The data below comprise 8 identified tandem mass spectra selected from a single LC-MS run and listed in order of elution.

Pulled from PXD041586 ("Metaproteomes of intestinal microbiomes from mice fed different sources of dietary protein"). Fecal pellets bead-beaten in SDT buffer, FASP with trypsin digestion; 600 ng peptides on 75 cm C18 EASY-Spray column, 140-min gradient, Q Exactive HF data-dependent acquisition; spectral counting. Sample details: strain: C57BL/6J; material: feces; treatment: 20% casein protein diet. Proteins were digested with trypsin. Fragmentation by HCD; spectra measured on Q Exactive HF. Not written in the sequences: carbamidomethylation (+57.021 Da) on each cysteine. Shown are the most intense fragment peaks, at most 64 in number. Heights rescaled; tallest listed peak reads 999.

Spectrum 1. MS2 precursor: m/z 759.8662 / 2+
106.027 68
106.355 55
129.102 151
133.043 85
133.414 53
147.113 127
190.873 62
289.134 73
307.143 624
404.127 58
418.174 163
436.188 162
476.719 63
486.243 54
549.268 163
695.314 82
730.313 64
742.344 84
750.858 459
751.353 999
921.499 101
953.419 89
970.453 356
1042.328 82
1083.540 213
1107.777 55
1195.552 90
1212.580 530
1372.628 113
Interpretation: QLERENAELECK
Confidence: fairly high
PTMs: only the fixed ones
Chemical formula: C61H103N19O24S
Monoisotopic mass: 1517.7144 Da
Precursor error: +2.3 ppm
Explained intensity: 83%
Observed mass: 1517.718 Da
Annotation: y1-18 (129.102) | imm(C(cam)) (133.043) | y1 (147.113) | y2-18 (289.134) | y2 (307.143) | y3-18 (418.174) | y3 (436.188) | y4 (549.268) | precursor-18^2 (750.858) | precursor-17^2 (751.353) | b8-17 (953.419) | b8 (970.453) | b9 (1083.540) | b10-17 (1195.552) | b10 (1212.580) | b11 (1372.628)

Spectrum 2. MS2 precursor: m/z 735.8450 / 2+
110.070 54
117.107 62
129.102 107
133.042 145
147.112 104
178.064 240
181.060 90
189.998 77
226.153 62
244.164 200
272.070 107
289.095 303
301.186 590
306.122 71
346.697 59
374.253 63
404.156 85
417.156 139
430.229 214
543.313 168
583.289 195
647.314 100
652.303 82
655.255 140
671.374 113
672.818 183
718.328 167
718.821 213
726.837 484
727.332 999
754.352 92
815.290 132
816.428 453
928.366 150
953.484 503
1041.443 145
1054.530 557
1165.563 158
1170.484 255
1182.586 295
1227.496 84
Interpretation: CQQTHCIIEGPK
Confidence: high
PTMs: only the fixed ones
Chemical formula: C60H99N19O20S2
Monoisotopic mass: 1469.6755 Da
Precursor error: -0.0 ppm
Explained intensity: 80%
Observed mass: 1469.675 Da
Annotation: imm(H) (110.070) | y1-18 (129.102) | a1 (133.042) | y1 (147.112) | y2-18 (226.153) | y2 (244.164) | b2-17 (272.070) | b2 (289.095) | y3 (301.186) | b3 (417.156) | y4 (430.229) | y5 (543.313) | y10-17^2 (583.289) | y11-17^2 (647.314) | b5 (655.255) | precursor-18^2 (726.837) | precursor-17^2 (727.332) | b6 (815.290) | y7 (816.428) | b7 (928.366) | y8 (953.484) | b8 (1041.443) | y9 (1054.530) | y10-17 (1165.563) | b9 (1170.484) | y10 (1182.586)

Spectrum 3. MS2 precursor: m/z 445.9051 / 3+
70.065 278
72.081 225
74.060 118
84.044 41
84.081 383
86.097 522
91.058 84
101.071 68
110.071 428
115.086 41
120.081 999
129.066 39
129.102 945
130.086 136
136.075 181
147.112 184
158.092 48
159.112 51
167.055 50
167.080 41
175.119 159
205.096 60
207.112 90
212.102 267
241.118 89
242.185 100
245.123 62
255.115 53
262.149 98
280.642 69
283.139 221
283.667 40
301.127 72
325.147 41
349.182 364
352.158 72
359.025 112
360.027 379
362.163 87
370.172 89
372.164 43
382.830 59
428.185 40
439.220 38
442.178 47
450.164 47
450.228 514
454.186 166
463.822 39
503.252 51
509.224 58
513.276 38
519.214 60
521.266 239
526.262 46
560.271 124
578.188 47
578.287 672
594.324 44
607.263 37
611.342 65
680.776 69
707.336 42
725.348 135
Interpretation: LKPNASFGATSSR
Confidence: high
PTMs: none
Chemical formula: C57H94N18O19
Monoisotopic mass: 1334.6943 Da
Precursor error: -0.6 ppm
Explained intensity: 58%
Observed mass: 1334.693 Da
Annotation: imm(P) (70.065) | imm(T) (74.060) | imm(K-17) (84.081) | imm(L/I) (86.097) | GA-28 internal (101.071) | imm(F) (120.081) | GA internal (129.066) | y1-17 (158.092) | y1 (175.119) | FG internal (205.096) | PN internal (212.102) | b2 (242.185) | y2-17 (245.123) | y2 (262.149) | y6-18^2 (280.642) | PNA internal (283.139) | y3 (349.182) | PNAS internal (370.172) | y4 (450.228) | y5-18 (503.252) | y5 (521.266) | y6-18 (560.271) | y6 (578.287) | b6-17 (594.324) | b6 (611.342) | y7-18 (707.336) | y7 (725.348)

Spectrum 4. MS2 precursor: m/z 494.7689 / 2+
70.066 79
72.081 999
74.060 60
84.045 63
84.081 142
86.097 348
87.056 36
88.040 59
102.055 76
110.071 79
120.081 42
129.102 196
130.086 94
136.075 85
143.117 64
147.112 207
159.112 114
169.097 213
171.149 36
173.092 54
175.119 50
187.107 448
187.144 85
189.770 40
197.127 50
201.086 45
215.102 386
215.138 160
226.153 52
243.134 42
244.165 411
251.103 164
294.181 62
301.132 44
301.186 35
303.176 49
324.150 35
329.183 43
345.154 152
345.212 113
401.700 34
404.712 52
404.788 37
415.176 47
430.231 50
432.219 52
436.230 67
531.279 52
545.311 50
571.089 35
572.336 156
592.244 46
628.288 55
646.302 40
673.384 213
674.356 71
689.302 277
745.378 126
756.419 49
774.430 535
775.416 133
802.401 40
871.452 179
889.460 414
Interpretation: VDTTNLTPK
Confidence: high
PTMs: none
Chemical formula: C42H73N11O16
Monoisotopic mass: 987.5237 Da
Precursor error: -0.4 ppm
Explained intensity: 68%
Observed mass: 987.523 Da
Annotation: imm(P) (70.066) | imm(V) (72.081) | imm(T) (74.060) | imm(K-17) (84.081) | imm(L/I) (86.097) | imm(N) (87.056) | imm(D) (88.040) | y1-18 (129.102) | y1-17 (130.086) | y1 (147.112) | a2 (187.107) | LT-28 internal (187.144) | LT-18 internal (197.127) | b2 (215.102) | LT internal (215.138) | y2-18 (226.153) | y2 (244.165) | TNL internal (329.183) | y3 (345.212) | TTNL internal (430.231) | y8-18^2 (436.230) | y5 (572.336) | y6 (673.384) | y7-18 (756.419) | y7 (774.430) | y8-18 (871.452) | y8 (889.460)

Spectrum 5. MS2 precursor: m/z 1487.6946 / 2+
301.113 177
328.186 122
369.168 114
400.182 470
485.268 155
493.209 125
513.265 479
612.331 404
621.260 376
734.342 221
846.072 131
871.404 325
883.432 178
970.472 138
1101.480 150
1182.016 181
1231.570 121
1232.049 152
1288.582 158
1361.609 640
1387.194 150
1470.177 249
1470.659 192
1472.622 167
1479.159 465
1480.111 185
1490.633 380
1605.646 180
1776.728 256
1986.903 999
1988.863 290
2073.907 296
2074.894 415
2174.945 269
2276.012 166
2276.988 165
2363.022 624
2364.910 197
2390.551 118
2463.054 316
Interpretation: NADVLVSTTSPLGNDEPYTEHIGACGEK
Confidence: high
PTMs: only the fixed ones
Chemical formula: C125H196N34O48S
Monoisotopic mass: 2973.3662 Da
Precursor error: +2.8 ppm
Explained intensity: 78%
Observed mass: 2973.375 Da
Annotation: b3 (301.113) | DVL internal (328.186) | b4 (400.182) | a5 (485.268) | y4 (493.209) | b5 (513.265) | b6 (612.331) | y6 (621.260) | y7 (734.342) | y8 (871.404) | b9-18 (883.432) | b10-18 (970.472) | y10 (1101.480) | y22^2 (1182.016) | y23^2 (1231.570) | y12 (1361.609) | y13-18 (1472.622) | precursor-17^2 (1479.159) | y13 (1490.633) | y14 (1605.646) | y16 (1776.728) | y18 (1986.903) | y19 (2073.907) | y19+i (2074.894) | y20 (2174.945) | y21 (2276.012) | y22 (2363.022)

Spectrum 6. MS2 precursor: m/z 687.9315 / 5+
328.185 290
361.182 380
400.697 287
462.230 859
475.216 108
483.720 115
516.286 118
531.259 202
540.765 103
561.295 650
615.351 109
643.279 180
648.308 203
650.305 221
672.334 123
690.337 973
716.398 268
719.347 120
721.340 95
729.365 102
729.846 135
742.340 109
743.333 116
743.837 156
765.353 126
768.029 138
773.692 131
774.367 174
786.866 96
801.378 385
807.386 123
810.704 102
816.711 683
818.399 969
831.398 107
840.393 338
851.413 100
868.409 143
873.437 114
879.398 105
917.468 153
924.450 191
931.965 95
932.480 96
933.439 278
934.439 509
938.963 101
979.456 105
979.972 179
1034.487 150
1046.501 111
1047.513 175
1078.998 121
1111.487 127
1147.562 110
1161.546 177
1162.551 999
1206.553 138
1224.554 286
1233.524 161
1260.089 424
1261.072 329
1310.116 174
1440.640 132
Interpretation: VQHYDVHSLYGWSQTRPTYEAVQEVTGER
Confidence: high
PTMs: none
Chemical formula: C152H223N43O49
Monoisotopic mass: 3434.6280 Da
Precursor error: -2.0 ppm
Explained intensity: 56%
Observed mass: 3434.621 Da
Annotation: y3 (361.182) | y7-18^2 (400.697) | y4 (462.230) | b8-17^2 (475.216) | b8^2 (483.720) | b9-18^2 (531.259) | y5 (561.295) | b5 (643.279) | b11^2 (650.305) | y6-18 (672.334) | y6 (690.337) | b18^3 (719.347) | b6 (742.340) | b12^2 (743.333) | b12^2+i (743.837) | b19^3 (773.692) | b13^2 (786.866) | y7-17 (801.378) | b20^3 (816.711) | y7 (818.399) | b21^3 (840.393) | a7 (851.413) | b7 (879.398) | y8 (917.468) | y16^2 (932.480) | b16^2 (979.456) | b20^2 (1224.554) | b21^2 (1260.089)

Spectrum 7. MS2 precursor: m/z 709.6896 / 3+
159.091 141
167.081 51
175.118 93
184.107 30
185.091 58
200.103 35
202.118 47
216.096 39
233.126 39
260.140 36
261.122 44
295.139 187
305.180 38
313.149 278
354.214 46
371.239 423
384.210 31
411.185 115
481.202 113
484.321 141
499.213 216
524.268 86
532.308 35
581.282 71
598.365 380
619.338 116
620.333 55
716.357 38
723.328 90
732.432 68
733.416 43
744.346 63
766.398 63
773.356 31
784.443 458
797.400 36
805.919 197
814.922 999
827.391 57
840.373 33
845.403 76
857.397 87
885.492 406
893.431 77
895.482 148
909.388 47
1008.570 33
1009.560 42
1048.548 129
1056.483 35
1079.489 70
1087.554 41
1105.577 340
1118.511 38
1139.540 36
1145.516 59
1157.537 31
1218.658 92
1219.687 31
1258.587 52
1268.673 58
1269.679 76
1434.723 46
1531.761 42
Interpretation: ADPSQPPSELGYTWNIPVR
Confidence: high
PTMs: none
Chemical formula: C96H143N25O30
Monoisotopic mass: 2126.0433 Da
Precursor error: +1.7 ppm
Explained intensity: 73%
Observed mass: 2126.047 Da
Annotation: imm(W) (159.091) | PS-18 internal (167.081) | y1 (175.118) | PS internal (185.091) | SQ internal (216.096) | PSQ-18 internal (295.139) | PSQ internal (313.149) | y3-17 (354.214) | y3 (371.239) | y6-17^2 (384.210) | PPSE internal (411.185) | b5-18 (481.202) | y4 (484.321) | b5 (499.213) | PPSEL internal (524.268) | y5 (598.365) | y13^2 (766.398) | y6 (784.443) | y14-18^2 (805.919) | y14^2 (814.922) | y7 (885.492) | b9 (909.388) | y8 (1048.548) | b11 (1079.489) | y9-18 (1087.554) | y9 (1105.577) | y10 (1218.658) | y12 (1434.723)

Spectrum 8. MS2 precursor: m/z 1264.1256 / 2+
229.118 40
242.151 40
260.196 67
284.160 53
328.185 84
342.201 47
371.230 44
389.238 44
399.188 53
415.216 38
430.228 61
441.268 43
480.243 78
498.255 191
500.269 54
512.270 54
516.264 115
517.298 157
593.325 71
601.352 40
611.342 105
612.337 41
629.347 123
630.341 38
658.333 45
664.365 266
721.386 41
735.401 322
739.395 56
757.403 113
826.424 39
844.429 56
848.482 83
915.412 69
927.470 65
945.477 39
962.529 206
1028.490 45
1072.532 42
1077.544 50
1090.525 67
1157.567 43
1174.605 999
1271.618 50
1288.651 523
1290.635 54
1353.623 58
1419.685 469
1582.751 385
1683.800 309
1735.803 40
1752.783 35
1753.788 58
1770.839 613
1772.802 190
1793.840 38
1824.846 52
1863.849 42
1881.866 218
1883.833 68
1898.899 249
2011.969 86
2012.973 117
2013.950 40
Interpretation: LDVSTLQSTYMNPDNLAFQEIK
Confidence: high
PTMs: none
Chemical formula: C111H175N27O38S
Monoisotopic mass: 2526.2312 Da
Precursor error: +2.2 ppm
Explained intensity: 84%
Observed mass: 2526.237 Da
Annotation: b2 (229.118) | y2 (260.196) | b3 (328.185) | y3-18 (371.230) | y3 (389.238) | b4 (415.216) | STLQ internal (430.228) | b5-18 (498.255) | y4-17 (500.269) | b5 (516.264) | y4 (517.298) | a6 (601.352) | b6-18 (611.342) | b6 (629.347) | y5 (664.365) | y6 (735.401) | b7-18 (739.395) | b7 (757.403) | b8-18 (826.424) | b8 (844.429) | y7 (848.482) | b9-18 (927.470) | b9 (945.477) | y8 (962.529) | y9 (1077.544) | b10-18 (1090.525) | y10-17 (1157.567) | y10 (1174.605) | y11-17 (1271.618) | y11 (1288.651) | b12 (1353.623) | y12 (1419.685) | y13 (1582.751) | y14 (1683.800) | y15-17 (1753.788) | y15 (1770.839) | b17 (1863.849) | y16-17 (1881.866) | y16 (1898.899) | y17 (2011.969) | y17+i (2012.973)